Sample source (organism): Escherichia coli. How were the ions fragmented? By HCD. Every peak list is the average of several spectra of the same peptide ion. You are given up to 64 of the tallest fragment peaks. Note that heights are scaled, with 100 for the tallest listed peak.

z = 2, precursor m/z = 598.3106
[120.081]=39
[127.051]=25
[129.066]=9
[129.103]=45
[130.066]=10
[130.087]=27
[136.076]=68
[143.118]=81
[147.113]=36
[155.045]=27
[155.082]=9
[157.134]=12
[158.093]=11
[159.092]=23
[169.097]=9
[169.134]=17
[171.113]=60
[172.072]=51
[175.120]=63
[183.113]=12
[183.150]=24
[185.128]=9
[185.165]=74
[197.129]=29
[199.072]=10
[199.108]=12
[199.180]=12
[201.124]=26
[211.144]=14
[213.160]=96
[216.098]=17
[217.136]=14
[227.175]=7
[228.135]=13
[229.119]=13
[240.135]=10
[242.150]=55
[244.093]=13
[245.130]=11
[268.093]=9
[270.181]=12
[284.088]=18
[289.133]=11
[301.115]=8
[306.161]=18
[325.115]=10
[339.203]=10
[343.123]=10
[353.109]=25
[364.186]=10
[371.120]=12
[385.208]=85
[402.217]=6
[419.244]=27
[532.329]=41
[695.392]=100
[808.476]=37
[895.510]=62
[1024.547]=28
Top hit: GNESLYLLMR
Chance of being right: 50%
Also possible: GNESIYLLMR (confidence 50%)
Peak annotations (best match): y1 (175.120), y2 (306.161), y3 (419.244), y4 (532.329), y5 (695.392), y6 (808.476), y7 (895.510), y8 (1024.547), b2 (172.072), b3 (301.115), y1-NH3 (158.093), y2-NH3 (289.133), y3-NH3 (402.217), b2-NH3 (155.045), b3-NH3 (284.088), b4-NH3 (371.120), int(SLY) (364.186), immonium Y (136.076)